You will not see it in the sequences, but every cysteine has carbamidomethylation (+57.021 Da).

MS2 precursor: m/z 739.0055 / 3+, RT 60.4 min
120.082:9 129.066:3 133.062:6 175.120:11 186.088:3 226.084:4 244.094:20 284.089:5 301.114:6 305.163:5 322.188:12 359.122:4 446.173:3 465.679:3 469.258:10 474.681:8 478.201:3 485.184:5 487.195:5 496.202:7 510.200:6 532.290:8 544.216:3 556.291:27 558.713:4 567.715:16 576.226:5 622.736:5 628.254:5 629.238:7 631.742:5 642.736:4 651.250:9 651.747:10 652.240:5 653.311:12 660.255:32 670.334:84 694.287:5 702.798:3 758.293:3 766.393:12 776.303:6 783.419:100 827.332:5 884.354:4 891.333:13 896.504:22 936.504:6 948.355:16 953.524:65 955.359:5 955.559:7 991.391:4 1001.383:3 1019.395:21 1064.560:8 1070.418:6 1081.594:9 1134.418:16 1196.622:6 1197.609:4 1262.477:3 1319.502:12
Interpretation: AM(ox)EHGSFDGADQGLLNSFFR (0.99)
Mods: oxidation on M2
Monoisotopic mass: 2213.9800 Da
Error: +6.6 ppm
Protein match: Glycogenin-2 (GYG2, O15488)
Organism: Homo sapiens
Neutral mass: 2213.995 Da
Order not shown by the fragments: A1-H4, G5-S6
Annotation:
F immonium: 120.082
int(GA): 129.066
y1: 175.120
int(QG): 186.088
int(DQ): 244.094
int(DQG): 301.114
y2-NH3: 305.163
y2: 322.188
int(DGAD): 359.122
b8^2: 446.173
b9-H2O^2: 465.679
y3: 469.258
b9^2: 474.681
b4: 485.184
b10^2: 510.200
y9-H2O^2: 532.290
y4: 556.291
b11-H2O^2: 558.713
b11^2: 567.715
b12-H2O^2: 622.736
b6: 629.238
b12^2: 631.742
b13-H2O^2: 651.250
b13-NH3^2: 651.747
y5-NH3: 653.311
b13^2: 660.255
y5: 670.334
b7-H2O: 758.293
y6-NH3: 766.393
b7: 776.303
y6: 783.419
b8-CH4SO: 827.332
b9-CH4SO: 884.354
b8: 891.333
y7: 896.504
y8-NH3: 936.504
b9: 948.355
y8: 953.524
b10-H2O: 1001.383
b10: 1019.395
y9-NH3: 1064.560
b11-CH4SO: 1070.418
b11: 1134.418
y10: 1196.622
b12: 1262.477
b13: 1319.502

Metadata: The sample material stems from Homo sapiens. Fragmentation by HCD.